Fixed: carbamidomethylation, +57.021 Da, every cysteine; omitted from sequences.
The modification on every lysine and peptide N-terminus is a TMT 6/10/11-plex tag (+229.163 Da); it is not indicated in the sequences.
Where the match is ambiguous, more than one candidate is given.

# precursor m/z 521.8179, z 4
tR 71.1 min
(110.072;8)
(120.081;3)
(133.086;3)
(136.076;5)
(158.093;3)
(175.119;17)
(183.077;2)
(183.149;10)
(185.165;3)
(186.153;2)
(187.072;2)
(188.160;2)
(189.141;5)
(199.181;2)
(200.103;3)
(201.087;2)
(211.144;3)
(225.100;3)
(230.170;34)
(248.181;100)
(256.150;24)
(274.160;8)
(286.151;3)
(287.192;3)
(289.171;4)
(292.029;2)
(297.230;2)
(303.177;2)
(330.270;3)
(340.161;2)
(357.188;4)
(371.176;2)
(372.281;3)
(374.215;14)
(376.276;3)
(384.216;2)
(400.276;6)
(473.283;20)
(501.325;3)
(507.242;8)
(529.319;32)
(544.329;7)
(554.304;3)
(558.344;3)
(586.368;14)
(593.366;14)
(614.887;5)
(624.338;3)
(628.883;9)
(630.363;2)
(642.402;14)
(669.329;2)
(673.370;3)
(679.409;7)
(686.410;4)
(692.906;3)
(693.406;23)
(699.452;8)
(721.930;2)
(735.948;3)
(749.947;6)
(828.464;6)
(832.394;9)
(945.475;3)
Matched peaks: 175.12 y1 +R; 303.18 y2 +Q; 374.22 y3 +A; 473.28 y4 +V; 586.37 y5 +L; 699.45 y6 +L; 686.41 y10++; 721.93 y11++ +A; 287.19 b1 +G; 400.28 b2 +I; 529.32 b3 +E; 642.40 b4 +L; 828.46 b6 +AD; 593.37 b7++ +K; 628.88 b8++ +A; 693.41 b9++ +E; 749.95 b10++ +L; 158.09 y1-NH3; 286.15 y2-NH3; 357.19 y3-NH3; 372.28 a2; 501.33 a3; 183.08 int AE-H2O; 187.07 int AD; 200.10 int AQ; 201.09 int AE; 544.33 int ADK; 558.34 int KAE; 673.37 int DKAE; 230.17 tag ion
What it could be:
- GIELADKAELLVAQR (confidence 99%)
PTMs: only the fixed ones
Elemental formula: C87[13C]8H164N22[15N]2O27
Calculated monoisotopic mass: 2083.2407 Da
Precursor error: +0.9 ppm
Share of listed intensity explained: 52%
Bonds covered: 14 of 14
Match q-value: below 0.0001
Source protein: Plastoquinone biosynthesis coenzyme/ Coq4 family protein (Synpcc7942_0304, Q31RI3)
Position in protein: 181-195
Species: Synechococcus elongatus
Order not fixed by the main ion series: none

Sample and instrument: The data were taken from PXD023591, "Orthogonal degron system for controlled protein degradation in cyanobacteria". The specimen is from Synechococcus elongatus PCC 7942 = FACHB-805. Experimental condition: strain: PCC 7942; method: TMT labelling, nanoLC-MS/MS Q Exactive HF-X, HCD DDA; mixed conditions: uninduced, 2 h induced, 4 h induced degron system (3 replicates each). Proteins were digested with trypsin.